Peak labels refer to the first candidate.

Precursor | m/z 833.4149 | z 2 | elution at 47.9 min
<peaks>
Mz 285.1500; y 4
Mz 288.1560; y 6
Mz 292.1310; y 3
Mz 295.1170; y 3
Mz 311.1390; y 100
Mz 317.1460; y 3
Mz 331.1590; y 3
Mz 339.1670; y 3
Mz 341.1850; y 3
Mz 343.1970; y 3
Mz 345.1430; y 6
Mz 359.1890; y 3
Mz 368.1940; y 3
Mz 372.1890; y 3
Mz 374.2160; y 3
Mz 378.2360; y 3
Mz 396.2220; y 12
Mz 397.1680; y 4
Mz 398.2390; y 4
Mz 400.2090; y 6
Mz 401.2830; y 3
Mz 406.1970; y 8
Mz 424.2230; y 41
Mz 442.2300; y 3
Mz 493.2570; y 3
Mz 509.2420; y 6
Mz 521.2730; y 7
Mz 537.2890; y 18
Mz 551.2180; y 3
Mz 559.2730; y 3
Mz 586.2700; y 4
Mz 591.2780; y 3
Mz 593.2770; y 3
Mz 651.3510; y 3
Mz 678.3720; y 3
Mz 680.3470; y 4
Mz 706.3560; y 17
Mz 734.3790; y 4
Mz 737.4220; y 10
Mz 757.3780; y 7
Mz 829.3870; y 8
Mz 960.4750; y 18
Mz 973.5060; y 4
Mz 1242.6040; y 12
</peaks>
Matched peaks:
734.3790 y7
960.4750 y9
1242.6040 y12
311.1390 b2
424.2230 b3
521.2730 b4
706.3560 b6
396.2220 int LPGQ
Peptide: FYLPGQPEGIRSSNT
Reliability: good, 90%
Share of listed intensity explained: 57%; From protein: CD166 antigen (Cadr_000000878, A0A5N4EK20); Precursor neutral mass: 1664.815 Da; Residues the ladder does not order: F1-Y2, G5-Q6, P7-E8, G9-T15

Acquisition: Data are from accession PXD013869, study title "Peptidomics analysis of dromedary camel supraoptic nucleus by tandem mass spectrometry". The analysed material came from Camelus dromedarius. The sample: run type: fraction series; material: supraoptic nucleus; setting: winter; extract: aqueous 2,5-dihydroxybenzoic acid extract, C18 HPLC fraction. The peptides were measured without protease digestion. Instrument | impact HD.